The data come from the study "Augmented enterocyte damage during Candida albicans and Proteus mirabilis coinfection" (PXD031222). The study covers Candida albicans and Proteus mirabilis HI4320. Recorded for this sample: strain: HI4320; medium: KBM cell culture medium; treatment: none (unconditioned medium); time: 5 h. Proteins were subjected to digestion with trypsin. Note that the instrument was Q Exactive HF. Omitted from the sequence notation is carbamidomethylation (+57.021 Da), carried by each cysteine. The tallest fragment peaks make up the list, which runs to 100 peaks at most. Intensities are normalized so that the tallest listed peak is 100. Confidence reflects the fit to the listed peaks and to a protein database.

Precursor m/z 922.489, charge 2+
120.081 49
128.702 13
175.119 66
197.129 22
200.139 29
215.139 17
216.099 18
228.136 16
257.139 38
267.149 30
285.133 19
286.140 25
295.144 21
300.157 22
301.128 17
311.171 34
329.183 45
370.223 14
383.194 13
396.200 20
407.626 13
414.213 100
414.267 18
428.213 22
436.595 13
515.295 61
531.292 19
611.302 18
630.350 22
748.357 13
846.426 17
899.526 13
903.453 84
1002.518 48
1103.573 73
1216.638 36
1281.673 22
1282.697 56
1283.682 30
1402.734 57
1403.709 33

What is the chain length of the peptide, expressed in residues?
Residue count: 17.

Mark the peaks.
175.119 y1, 531.292 y4, 630.350 y5, 846.426 y7, 903.453 y8, 1002.518 y9, 1103.573 y10, 1216.638 y11, 1402.734 y13, 215.139 b2, 329.183 b3, 197.129 b2-H2O, 311.171 b3-H2O, 611.302 b6-NH3, 200.139 int NL-CO, 216.099 int TN, 228.136 int NL, 300.157 int LGE

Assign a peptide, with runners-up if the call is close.
LTNLGELTVGSEVNIER
Conf.: 99%

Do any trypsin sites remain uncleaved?
There are none.